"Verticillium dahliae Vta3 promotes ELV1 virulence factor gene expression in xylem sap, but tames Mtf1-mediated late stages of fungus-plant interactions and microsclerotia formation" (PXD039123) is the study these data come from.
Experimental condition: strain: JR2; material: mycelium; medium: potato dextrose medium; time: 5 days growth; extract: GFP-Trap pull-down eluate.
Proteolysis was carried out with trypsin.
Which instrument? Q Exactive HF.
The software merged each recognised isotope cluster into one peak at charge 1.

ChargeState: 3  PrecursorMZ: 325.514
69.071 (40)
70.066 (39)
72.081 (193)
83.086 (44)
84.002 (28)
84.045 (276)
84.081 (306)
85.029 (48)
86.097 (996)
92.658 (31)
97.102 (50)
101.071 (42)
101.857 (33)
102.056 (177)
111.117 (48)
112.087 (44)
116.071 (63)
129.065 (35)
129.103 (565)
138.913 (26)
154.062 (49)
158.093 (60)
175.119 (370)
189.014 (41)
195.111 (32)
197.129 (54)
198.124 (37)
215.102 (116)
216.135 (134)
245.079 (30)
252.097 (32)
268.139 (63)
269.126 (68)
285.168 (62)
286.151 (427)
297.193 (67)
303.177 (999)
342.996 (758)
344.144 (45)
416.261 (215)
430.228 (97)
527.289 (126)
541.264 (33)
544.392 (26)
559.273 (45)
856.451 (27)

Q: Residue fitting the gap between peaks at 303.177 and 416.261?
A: The gap amounts to 113.084; the matching residue is leucine or isoleucine (L/I) at residue mass 113.084.

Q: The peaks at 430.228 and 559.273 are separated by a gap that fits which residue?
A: Gap: 129.045 | Match: glutamate (E) | Residue mass: 129.043

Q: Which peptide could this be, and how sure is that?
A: SKVDELQR (secure, 98%)

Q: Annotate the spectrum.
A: 72.081 V immonium | 84.045 E-H2O immonium | 84.081 K-NH3 immonium | 86.097 L/I immonium | 101.071 Q immonium | 102.056 E immonium | 112.087 R-NH3 immonium | 158.093 y1-NH3 | 175.119 y1 | 198.124 b2-H2O | 215.102 internal VD | 216.135 b2 | 285.168 y2-H2O | 286.151 y2-NH3 | 297.193 b3-H2O | 303.177 y2 | 344.144 internal VDE | 416.261 y3 | 430.228 b4 | 527.289 y4-H2O | 541.264 b5-H2O | 559.273 b5

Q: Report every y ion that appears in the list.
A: y1, y2 and y3.